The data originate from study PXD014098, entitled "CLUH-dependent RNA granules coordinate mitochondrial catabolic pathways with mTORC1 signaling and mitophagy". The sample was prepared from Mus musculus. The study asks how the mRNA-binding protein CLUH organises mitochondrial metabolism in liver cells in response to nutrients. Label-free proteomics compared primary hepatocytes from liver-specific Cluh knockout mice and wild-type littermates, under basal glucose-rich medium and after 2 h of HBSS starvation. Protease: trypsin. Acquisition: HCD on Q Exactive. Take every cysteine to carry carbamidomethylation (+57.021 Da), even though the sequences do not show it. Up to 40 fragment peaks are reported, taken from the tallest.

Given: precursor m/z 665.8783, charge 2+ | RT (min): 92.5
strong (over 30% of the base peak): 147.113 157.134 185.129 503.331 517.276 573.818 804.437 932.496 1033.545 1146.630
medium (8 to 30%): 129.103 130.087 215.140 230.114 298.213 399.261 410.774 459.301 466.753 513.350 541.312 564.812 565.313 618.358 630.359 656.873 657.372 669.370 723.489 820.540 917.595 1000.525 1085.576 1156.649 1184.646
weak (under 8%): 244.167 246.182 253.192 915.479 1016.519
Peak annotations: 147.113 y1 +K, 246.182 y2 +V, 503.331 y4 +RT, 618.358 y5 +D, 804.437 y6 +W, 932.496 y7 +Q, 466.753 y7(2+), 1033.545 y8 +T, 517.276 y8(2+), 1146.630 y9 +L, 573.818 y9(2+), 630.359 y10(2+) +I, 185.129 b2 +AI, 298.213 b3 +L, 399.261 b4 +T, 1085.576 b9, 1184.646 b10 +V, 129.103 y1-18, 130.087 y1-17, 915.479 y7-17, 1016.519 y8-17, 564.812 y9-18(2+), 157.134 a2, 1156.649 a10, 656.873 p-18(2+), 657.372 p-17(2+), 215.140 int(LT), 230.114 int(TQ), 565.313 y9-18(2+) 13C
Suggested sequence: AILTQWDRTVK, confident
Calculated mass: 1329.7405 Da
Explained intensity: 85%
Protein match: Flavin-containing monooxygenase 1 (Fmo1, P50285)
Organism: Mus musculus
Measured neutral mass: 1329.742 Da
Probable second peptide in the scan: IVRGDQPGASGDNDDDEPPPLPRLK, charge 4, m/z 665.33; its peaks: 513.350 y4, 541.312 b5, 669.370 b6, 723.489 y6, 820.540 y7, 917.595 y8